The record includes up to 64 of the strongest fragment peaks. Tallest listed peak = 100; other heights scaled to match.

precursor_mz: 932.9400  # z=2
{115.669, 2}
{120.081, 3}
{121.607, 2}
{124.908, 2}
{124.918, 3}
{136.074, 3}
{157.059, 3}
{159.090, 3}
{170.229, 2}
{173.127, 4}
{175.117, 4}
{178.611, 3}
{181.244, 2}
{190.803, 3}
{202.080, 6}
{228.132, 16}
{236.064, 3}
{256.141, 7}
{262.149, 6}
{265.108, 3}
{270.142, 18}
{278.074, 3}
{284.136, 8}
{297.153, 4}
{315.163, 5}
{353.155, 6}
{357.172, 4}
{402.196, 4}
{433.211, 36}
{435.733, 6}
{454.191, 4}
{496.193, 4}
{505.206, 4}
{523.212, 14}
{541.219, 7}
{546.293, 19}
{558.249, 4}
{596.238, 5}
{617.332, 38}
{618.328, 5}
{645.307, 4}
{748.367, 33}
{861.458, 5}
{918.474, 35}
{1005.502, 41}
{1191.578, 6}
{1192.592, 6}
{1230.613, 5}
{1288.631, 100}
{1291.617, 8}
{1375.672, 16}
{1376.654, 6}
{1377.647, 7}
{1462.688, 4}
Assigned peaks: 175.117 y1 +R, 262.149 y2 +S, 433.211 y4 +GN, 546.293 y5 +L, 617.332 y6 +A, 748.367 y7 +M, 861.458 y8 +L, 918.474 y9 +G, 1005.502 y10 +S, 1191.578 y11 +W, 1288.631 y12 +P, 1375.672 y13 +S, 1462.688 y14 +S, 402.196 b4, 157.059 b2-18, 270.142 b3-18, 558.249 b6-18, 202.080 NS internal, 228.132 LN internal, 256.141 PW-28 internal, 284.136 PW internal, 297.153 SLN-18 internal, 315.163 SLN internal, 159.090 immonium W, 1192.592 y11+i
Proposed peptide: SSLNSSPWSGLMALGNSR at M+1
Estimated confidence: good
Molecular formula: C78H126N24O27S
Matched intensity: 77%
From protein: Dolichyl-diphosphooligosaccharide--protein glycosyltransferase subunit STT3B (STT3B, Q8TCJ2)
Stretches of unproven order: S1-N4, G15-N16

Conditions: Sample organism: Homo sapiens. The proteins were cleaved with trypsin. The fragments were produced by HCD.